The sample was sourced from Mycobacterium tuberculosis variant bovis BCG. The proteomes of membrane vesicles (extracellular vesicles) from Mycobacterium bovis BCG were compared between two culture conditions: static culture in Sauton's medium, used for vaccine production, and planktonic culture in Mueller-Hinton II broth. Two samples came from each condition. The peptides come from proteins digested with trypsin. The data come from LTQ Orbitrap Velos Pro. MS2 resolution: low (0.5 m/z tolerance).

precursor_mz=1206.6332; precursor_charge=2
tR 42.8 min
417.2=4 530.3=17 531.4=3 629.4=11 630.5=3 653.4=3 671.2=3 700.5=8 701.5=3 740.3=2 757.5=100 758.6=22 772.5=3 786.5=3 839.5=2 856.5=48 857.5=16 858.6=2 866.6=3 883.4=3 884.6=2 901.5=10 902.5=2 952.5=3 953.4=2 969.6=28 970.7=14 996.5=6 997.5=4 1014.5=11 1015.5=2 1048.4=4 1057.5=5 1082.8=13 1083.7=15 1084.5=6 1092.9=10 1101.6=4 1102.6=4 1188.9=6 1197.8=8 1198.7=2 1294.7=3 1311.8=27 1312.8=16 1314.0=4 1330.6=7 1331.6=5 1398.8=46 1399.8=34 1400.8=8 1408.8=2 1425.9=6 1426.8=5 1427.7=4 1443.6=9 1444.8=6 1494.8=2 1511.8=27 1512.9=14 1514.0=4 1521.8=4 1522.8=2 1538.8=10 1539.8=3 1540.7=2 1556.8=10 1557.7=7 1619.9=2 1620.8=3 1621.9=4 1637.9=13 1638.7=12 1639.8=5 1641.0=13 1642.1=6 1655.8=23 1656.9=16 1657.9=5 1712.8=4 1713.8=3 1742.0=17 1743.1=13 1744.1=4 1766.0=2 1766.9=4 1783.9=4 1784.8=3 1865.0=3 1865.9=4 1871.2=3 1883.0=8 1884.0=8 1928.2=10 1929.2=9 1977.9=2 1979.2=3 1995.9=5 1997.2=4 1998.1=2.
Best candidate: LDAGQGETELSNDLLVGAVLLER, confident, 99%
Elemental formula: C103H174N28O38; Monoisotopic mass: 2411.2544 Da; Precursor error: -1.1 ppm; Bonds covered: 17 of 22; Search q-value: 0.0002; Source protein: Alpha-1,4-glucan:maltose-1-phosphate maltosyltransferase (glgE, P9WQ17); Location: 141-163; Taxon: Mycobacterium tuberculosis; Observed mass: 2411.252 Da; Residues the ladder does not order: L1-D2, A3-Q5, L21-R23
Fragment matches:
y(3)+: 417.2
y(4)+: 530.3
y(4)+ M+1: 531.4
y(5)+: 629.4
y(5)+ M+1: 630.5
b(7)-H2O+: 653.4
b(7)+: 671.2
y(6)+: 700.5
y(6)+ M+1: 701.5
y(7)+: 757.5
y(7)+ M+1: 758.6
b(8)+: 772.5
y(8)-NH3+: 839.5
y(8)+: 856.5
y(8)+ M+1: 857.5
b(9)-H2O+: 883.4
b(9)-H2O+ M+1: 884.6
b(9)+: 901.5
b(9)+ M+1: 902.5
y(9)-NH3+: 952.5
y(9)+: 969.6
y(9)+ M+1: 970.7
b(10)-H2O+: 996.5
b(10)+: 1014.5
b(10)+ M+1: 1015.5
y(10)+: 1082.8
y(21)-H2O++: 1083.7
y(21)++: 1092.9
b(11)+: 1101.6
y(11)+: 1197.8
y(11)+ M+1: 1198.7
y(12)-NH3+: 1294.7
y(12)+: 1311.8
y(12)+ M+1: 1312.8
b(13)+: 1330.6
b(13)+ M+1: 1331.6
y(13)+: 1398.8
y(13)+ M+1: 1399.8
b(14)+: 1443.6
b(14)+ M+1: 1444.8
y(14)-NH3+: 1494.8
y(14)+: 1511.8
y(14)+ M+1: 1512.9
b(15)-H2O+: 1538.8
b(15)+: 1556.8
b(15)+ M+1: 1557.7
b(16)-H2O+: 1637.9
b(16)-H2O+ M+1: 1638.7
y(15)+: 1641.0
y(15)+ M+1: 1642.1
b(16)+: 1655.8
b(16)+ M+1: 1656.9
b(17)+: 1712.8
b(17)+ M+1: 1713.8
y(16)+: 1742.0
y(16)+ M+1: 1743.1
b(18)-H2O+: 1766.0
b(18)-NH3+: 1766.9
b(18)+: 1783.9
b(18)+ M+1: 1784.8
b(19)-H2O+: 1865.0
y(17)+: 1871.2
b(19)+: 1883.0
b(19)+ M+1: 1884.0
y(18)+: 1928.2
y(18)+ M+1: 1929.2
b(20)-NH3+: 1979.2
b(20)+: 1995.9